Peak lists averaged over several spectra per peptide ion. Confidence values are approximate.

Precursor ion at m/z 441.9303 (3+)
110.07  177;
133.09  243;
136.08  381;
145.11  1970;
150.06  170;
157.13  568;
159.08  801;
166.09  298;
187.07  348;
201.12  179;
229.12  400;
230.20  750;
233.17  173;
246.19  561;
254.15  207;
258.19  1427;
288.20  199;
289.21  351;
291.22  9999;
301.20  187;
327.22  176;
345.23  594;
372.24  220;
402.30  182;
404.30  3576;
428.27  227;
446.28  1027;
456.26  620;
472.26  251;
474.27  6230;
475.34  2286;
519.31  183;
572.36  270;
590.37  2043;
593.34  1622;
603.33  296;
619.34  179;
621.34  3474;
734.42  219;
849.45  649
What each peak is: y1 = 291.22, b3 = 474.27, y2 = 404.30, b4 = 621.34, y3 = 475.34, y4 = 590.37, whole tag = 145.11, a4 = 593.34, b1 = 258.19, a3 = 446.28, int. DA-CO = 159.08, a1 = 230.20, b6 = 849.45, b3-H2O = 456.26, b2 = 345.23, int. ID = 229.12, int. DA = 187.07, b4-H2O = 603.33, y4-H2O = 572.36, b5 = 734.42, int. ID-CO = 201.12, b2-H2O = 327.22
Top candidate: [+144.1021]-ISEFIDAIK[+144.1021]
Assignment confidence: 0.99
Molecular formula: C56[13C]6H102N12[15N]2O17 | Theoretical neutral mass: 1322.7689 Da | Explained intensity: 89% | Bonds covered: 8 of 8 | Order taken from the database: none

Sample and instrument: Sample origin: Plasmodium falciparum. Fragmentation mode: HCD.